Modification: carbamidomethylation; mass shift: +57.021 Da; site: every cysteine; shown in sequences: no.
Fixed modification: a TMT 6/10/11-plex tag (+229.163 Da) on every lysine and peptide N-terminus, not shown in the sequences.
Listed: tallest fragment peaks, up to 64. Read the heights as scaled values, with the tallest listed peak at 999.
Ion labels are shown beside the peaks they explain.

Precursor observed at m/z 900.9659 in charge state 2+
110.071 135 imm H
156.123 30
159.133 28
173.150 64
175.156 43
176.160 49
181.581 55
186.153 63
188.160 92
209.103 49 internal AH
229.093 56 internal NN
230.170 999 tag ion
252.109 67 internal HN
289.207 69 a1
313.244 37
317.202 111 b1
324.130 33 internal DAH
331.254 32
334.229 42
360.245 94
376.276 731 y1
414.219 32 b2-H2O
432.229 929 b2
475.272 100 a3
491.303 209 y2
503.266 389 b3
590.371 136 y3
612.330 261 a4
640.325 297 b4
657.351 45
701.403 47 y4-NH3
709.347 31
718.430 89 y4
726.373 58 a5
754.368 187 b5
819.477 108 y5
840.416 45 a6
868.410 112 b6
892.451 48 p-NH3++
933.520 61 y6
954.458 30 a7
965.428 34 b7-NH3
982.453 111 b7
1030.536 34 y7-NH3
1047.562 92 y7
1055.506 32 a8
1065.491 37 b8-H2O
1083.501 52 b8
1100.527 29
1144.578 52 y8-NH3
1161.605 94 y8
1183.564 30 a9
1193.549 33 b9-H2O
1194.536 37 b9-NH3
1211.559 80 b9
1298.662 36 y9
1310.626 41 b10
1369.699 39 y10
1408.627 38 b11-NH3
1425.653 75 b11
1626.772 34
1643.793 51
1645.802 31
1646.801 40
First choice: SDAHNNNTQVDK
Probability: 0.99
Other candidates: none close
Calculated monoisotopic mass: 1799.9168 Da; Share of listed intensity explained: 88%; Bond coverage: 11 of 11; Precursor neutral mass: 1799.917 Da

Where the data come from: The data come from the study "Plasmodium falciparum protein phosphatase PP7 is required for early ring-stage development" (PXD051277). This sample is of Plasmodium falciparum 3D7 origin. Experimental condition: strain: 3D7 DiCre PP7-HA:loxP; material: schizonts (saponin-lysed parasite pellet); medium: RPMI 1640 with Albumax II in human erythrocytes; extract: SMOAC phosphopeptide enrichment, basic reversed-phase fractionation; tmt channels: vehicle (DMSO) vs rapamycin-induced PP7 disruption, 5 each; fraction: fraction 4. The enzyme used for digestion was trypsin. Instrument: Orbitrap Eclipse; fragmentation: HCD.